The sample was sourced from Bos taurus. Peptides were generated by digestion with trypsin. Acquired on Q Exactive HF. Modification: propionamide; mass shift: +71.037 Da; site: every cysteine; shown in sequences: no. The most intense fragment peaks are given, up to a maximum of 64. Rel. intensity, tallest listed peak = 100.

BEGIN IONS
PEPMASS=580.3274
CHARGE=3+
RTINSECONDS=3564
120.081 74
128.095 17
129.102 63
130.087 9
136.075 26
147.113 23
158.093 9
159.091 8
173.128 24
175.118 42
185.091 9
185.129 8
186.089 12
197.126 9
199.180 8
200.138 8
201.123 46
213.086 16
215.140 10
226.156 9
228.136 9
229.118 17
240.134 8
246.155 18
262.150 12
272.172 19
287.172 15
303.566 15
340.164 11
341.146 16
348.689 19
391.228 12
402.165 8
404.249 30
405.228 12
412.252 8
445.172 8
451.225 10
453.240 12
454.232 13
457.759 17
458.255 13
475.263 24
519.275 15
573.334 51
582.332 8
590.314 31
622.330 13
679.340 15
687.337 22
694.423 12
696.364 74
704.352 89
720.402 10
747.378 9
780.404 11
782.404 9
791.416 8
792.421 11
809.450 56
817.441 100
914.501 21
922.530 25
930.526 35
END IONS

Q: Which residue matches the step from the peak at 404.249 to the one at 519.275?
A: The gap comes to 115.026. The residue that fits is aspartate (D), residue mass 115.027.

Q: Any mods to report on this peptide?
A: No modification to report.

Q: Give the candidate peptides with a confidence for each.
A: DLKPQNLLINADGSIK
Estimated confidence: 0.99
Next best: none in contention

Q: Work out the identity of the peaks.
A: y1-H2O at 129.102, y1-NH3 at 130.087, y1 at 147.113, internal NL-CO at 200.138, a2 at 201.123, internal KP at 226.156, internal NL at 228.136, b2 at 229.118, internal PQN at 340.164, b6++ at 348.689, y4 at 404.249, b7++ at 405.228, internal LINA at 412.252, y5 at 519.275, b5 at 582.332, y6 at 590.314, b6-NH3 at 679.340, y7-NH3 at 687.337, b6 at 696.364, y7 at 704.352, b7-NH3 at 792.421, b7 at 809.450, y8 at 817.441, b8 at 922.530, y9 at 930.526

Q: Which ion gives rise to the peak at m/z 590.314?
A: mz=590.314; ion=y6; description=the last 6 residues (ADGSIK), charge 1+